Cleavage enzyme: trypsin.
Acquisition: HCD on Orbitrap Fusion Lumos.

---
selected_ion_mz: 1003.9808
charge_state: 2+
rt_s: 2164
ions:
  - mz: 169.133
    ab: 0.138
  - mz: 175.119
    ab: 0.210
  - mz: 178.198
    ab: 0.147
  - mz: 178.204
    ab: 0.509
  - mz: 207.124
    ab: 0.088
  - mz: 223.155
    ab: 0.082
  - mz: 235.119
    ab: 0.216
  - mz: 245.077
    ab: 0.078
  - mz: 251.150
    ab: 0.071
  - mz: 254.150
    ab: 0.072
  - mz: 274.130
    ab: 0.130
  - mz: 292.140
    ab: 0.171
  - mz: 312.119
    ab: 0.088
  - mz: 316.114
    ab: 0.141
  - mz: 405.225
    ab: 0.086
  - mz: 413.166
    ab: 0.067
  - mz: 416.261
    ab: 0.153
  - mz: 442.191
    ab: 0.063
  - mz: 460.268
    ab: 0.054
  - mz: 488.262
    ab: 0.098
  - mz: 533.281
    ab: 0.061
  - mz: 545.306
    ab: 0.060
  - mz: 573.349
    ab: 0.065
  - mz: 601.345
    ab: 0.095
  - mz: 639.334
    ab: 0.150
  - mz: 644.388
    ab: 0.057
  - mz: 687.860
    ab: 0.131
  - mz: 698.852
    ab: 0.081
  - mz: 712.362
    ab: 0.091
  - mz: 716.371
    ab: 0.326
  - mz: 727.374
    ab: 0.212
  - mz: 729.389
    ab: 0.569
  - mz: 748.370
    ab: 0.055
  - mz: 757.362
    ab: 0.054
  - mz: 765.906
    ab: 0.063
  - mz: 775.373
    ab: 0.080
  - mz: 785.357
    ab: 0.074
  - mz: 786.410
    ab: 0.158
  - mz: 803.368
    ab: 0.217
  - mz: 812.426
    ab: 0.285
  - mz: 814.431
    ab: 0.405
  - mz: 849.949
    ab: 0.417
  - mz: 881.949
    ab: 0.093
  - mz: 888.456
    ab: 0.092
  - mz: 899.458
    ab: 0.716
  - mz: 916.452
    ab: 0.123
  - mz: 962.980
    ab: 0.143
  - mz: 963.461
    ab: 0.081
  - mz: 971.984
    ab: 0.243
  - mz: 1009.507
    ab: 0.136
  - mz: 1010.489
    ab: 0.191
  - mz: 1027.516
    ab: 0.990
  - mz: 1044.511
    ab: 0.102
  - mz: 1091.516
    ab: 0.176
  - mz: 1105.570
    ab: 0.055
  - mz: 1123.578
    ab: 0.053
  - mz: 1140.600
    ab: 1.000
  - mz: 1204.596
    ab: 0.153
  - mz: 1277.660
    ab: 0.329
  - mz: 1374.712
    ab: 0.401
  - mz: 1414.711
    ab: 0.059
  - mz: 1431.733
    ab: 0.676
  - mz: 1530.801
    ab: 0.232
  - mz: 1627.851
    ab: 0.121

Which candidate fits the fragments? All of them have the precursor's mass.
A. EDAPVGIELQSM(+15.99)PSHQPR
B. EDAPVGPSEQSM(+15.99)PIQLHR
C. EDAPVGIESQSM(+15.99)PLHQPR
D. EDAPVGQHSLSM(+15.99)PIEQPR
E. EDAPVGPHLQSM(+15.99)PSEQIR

E

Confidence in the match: high, 99%
Peak annotations: {"y1 +R": 175.12, "y3 +QI": 416.26, "y4 +E": 545.31, "y6 +PS": 729.39, "y8 +SM(+15.99)": 963.46, "y9 +Q": 1091.52, "y10 +L": 1204.60, "y13²⁺ +GPH": 748.37, "y16²⁺ +APV": 881.95, "b2 +ED": 245.08, "b3 +A": 316.11, "b4 +P": 413.17, "b8": 803.37, "b9 +L": 916.45, "b10 +Q": 1044.51, "y6-NH3": 712.36, "y7-CH4SO": 812.43, "y8-CH4SO": 899.46, "y9-CH4SO": 1027.52, "y10-CH4SO": 1140.60, "y11-CH4SO": 1277.66, "y12-CH4SO": 1374.71, "y13-CH4SO": 1431.73, "y13-CH4SO²⁺": 716.37, "y14-CH4SO": 1530.80, "y15-CH4SO": 1627.85, "y16-CH4SO²⁺": 849.95, "b8-H2O": 785.36, "a8": 775.37, "a9": 888.46, "parent-CH4SO²⁺": 971.98}